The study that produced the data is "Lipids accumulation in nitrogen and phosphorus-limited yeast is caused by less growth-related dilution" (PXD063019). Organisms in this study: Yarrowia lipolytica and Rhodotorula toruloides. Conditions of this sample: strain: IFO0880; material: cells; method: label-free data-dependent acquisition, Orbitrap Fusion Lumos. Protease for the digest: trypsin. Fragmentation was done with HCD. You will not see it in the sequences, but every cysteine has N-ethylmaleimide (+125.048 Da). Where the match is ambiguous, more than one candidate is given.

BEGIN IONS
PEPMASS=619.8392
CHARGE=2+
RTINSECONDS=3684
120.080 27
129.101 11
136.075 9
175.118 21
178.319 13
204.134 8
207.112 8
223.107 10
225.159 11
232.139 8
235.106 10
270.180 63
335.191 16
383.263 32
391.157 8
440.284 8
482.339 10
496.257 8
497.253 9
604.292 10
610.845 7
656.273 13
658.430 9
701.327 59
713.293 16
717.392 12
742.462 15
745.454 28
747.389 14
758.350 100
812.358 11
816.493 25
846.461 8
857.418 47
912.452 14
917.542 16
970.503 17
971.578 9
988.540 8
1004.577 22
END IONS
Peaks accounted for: 175.118 y(1)+; 232.139 y(2)+; 658.430 y(6)+; 745.454 y(7)+; 816.493 y(8)+; 917.542 y(9)+; 1004.577 y(10)+; 235.106 b(2)+; 207.112 a(2)+; 610.845 precursor-H2O++; 120.080 imm(F)
Candidate sequences:
1. FSSTASSLLLGR (prob. 99%)
PTMs: none | Chemical formula: C54H91N15O18 | Calculated monoisotopic mass: 1237.6667 Da | Intensity explained: 24% | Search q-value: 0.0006 | Order not fixed by the main ion series: F1-S2, S7-L10